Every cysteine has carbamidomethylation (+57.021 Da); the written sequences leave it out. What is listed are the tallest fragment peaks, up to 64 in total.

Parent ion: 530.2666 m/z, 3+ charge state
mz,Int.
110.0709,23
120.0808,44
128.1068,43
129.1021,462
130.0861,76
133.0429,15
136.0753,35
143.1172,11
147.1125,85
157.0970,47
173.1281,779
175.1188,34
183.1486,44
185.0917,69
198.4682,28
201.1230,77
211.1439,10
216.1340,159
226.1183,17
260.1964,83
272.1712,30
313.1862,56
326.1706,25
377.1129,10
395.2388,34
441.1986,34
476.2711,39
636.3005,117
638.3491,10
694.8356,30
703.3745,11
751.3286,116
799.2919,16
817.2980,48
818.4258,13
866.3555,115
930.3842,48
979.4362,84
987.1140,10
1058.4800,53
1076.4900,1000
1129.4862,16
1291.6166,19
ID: SLPSKPLDDCSELK (0.99)
Modifications: only the fixed ones
Formula: C67H113N17O25S
Calculated monoisotopic mass: 1587.7814 Da
Matched intensity: 89%
Cleavages seen: 10 of 13
Observed mass: 1587.778 Da
Specificity: one end was not made by the enzyme
Order not shown by the fragments: S1-L2, S4-K5, S11-E12
Matched peaks: y_9 at 1076.49 | a_2 at 173.13 | y_1-H2O at 129.10 | int. SK at 216.13 | y_5 at 636.30 | y_6 at 751.33 | y_7 at 866.36 | y_1 at 147.11 | y_8 at 979.44 | y_2 at 260.20 | b_2 at 201.12 | y_1-NH3 at 130.09 | int. PS at 185.09 | int. PSK at 313.19 | y_9-H2O at 1058.48 | int. PS-CO at 157.10 | int. LP-CO at 183.15 | y_4 at 476.27 | int. PLDD at 441.20 | y_12++ at 694.84 | int. PLD at 326.17 | y_11 at 1291.62 | imm C(cam) at 133.04 | int. LP at 211.14 | int. CSE at 377.11 | int. PSKPLD at 638.35

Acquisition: Species of origin: Schistosoma mansoni. Experimental condition: material: esophageal fragment of adult worm; time: adult, 45 days after mouse infection. Enzyme used for proteolysis: trypsin. Data were collected on Q Exactive HF.